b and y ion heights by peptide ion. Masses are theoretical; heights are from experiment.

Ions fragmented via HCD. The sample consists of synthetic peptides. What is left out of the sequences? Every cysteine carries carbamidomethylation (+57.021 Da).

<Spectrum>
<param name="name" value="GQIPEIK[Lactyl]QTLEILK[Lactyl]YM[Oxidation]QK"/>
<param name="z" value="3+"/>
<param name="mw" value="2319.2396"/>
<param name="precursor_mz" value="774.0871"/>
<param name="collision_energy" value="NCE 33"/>
<mz_values>147.113 186.087 275.171 299.171 422.207 449.739 506.281 585.270 638.351 785.386 898.470 1011.545 1011.554 1067.573 1140.597 1253.681 1309.700 1354.729</mz_values>
<intensity_values>0.13 1.00 0.05 0.15 0.18 0.05 0.04 0.33 0.05 0.29 0.28 0.33 0.33 0.06 0.13 0.05 0.07 0.08</intensity_values>
<annotation>"y(1)" "b(2)" "y(2)" "b(3)" "y(3)" "y(6)^2" "y(7)^2" "y(4)" "b(6)" "y(5)" "y(6)" "y(15)^2" "y(7)" "b(9)" "y(8)" "y(9)" "b(11)" "y(10)"</annotation>
</Spectrum>

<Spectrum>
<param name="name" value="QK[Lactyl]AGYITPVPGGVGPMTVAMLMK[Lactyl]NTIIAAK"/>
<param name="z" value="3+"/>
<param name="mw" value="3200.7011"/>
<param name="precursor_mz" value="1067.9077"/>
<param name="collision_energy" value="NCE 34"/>
<mz_values>147.113 218.150 289.187 329.182 400.219 402.271 564.308 616.403 699.375 730.446 834.436 913.479 930.562 1030.557 1061.602 1305.727 1340.721 1376.764</mz_values>
<intensity_values>0.98 0.48 0.69 0.56 0.45 0.62 0.28 0.45 0.40 0.42 0.53 1.00 0.53 0.58 0.56 0.33 0.54 0.35</intensity_values>
<annotation>"y(1)" "y(2)" "y(3)" "b(2)" "b(3)" "y(4)" "b(10)^2" "y(6)" "b(14)^2" "y(7)" "b(7)" "b(18)^2" "y(8)" "b(9)" "y(9)" "y(11)" "b(13)" "y(12)"</annotation>
</Spectrum>

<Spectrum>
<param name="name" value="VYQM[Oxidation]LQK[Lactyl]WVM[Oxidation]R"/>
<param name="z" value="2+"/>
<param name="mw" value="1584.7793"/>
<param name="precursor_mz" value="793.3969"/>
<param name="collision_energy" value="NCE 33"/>
<mz_values>175.119 263.139 322.154 391.198 421.223 538.233 598.302 607.302 807.418 935.477 1048.561 1165.571 1195.596</mz_values>
<intensity_values>1.00 0.27 0.23 0.24 0.18 0.14 0.11 0.45 0.34 0.42 0.32 0.24 0.13</intensity_values>
<annotation>"y(1)" "b(2)" "y(2)" "b(3)" "y(3)" "b(4)" "y(8)^2" "y(4)" "y(5)" "y(6)" "y(7)" "b(8)" "y(8)"</annotation>
</Spectrum>

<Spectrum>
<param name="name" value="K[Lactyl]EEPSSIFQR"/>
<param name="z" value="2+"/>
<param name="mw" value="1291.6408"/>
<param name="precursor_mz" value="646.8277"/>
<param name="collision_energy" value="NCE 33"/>
<mz_values>175.119 303.178 330.166 450.246 459.209 643.293 650.362 737.394 834.447 963.489 1092.532</mz_values>
<intensity_values>1.00 0.15 0.38 0.14 0.30 0.03 0.05 0.07 0.53 0.21 0.07</intensity_values>
<annotation>"y(1)" "y(2)" "b(2)" "y(3)" "b(3)" "b(5)" "y(5)" "y(6)" "y(7)" "y(8)" "y(9)"</annotation>
</Spectrum>

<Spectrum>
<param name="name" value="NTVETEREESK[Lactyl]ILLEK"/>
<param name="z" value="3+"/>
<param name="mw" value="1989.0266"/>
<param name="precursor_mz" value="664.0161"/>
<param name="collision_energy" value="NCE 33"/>
<mz_values>147.113 216.098 276.155 315.166 389.239 502.324 615.408 658.875 723.396 773.920 838.441 887.975 902.556 938.499</mz_values>
<intensity_values>0.37 0.45 0.27 0.09 0.22 0.17 0.09 0.09 0.09 0.40 1.00 0.70 0.08 0.06</intensity_values>
<annotation>"y(1)" "b(2)" "y(2)" "b(3)" "y(3)" "y(4)" "y(5)" "y(10)^2" "y(11)^2" "y(12)^2" "y(13)^2" "y(14)^2" "y(7)" "y(15)^2"</annotation>
</Spectrum>

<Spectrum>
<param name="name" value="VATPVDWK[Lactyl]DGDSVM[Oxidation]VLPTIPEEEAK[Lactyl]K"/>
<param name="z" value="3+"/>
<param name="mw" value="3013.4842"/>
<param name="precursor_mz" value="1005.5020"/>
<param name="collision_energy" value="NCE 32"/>
<mz_values>171.113 272.160 347.229 468.282 547.309 583.309 607.319 902.447 1213.631 1343.611 1442.680 1589.715</mz_values>
<intensity_values>0.18 0.30 0.10 0.10 0.03 0.09 0.58 0.74 1.00 0.09 0.07 0.05</intensity_values>
<annotation>"b(2)" "b(3)" "y(2)" "b(5)" "y(4)" "b(6)" "y(10)^2" "y(7)" "y(10)" "b(12)" "b(13)" "b(14)"</annotation>
</Spectrum>

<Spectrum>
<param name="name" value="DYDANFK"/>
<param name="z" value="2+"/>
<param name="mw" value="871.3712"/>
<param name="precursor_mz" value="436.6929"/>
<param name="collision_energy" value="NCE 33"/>
<mz_values>147.113 240.134 279.098 294.181 394.124 408.224 479.261 594.288 757.352</mz_values>
<intensity_values>0.33 0.02 0.14 0.54 0.04 0.22 0.49 1.00 0.04</intensity_values>
<annotation>"y(1)" "y(4)^2" "b(2)" "y(2)" "b(3)" "y(3)" "y(4)" "y(5)" "y(6)"</annotation>
</Spectrum>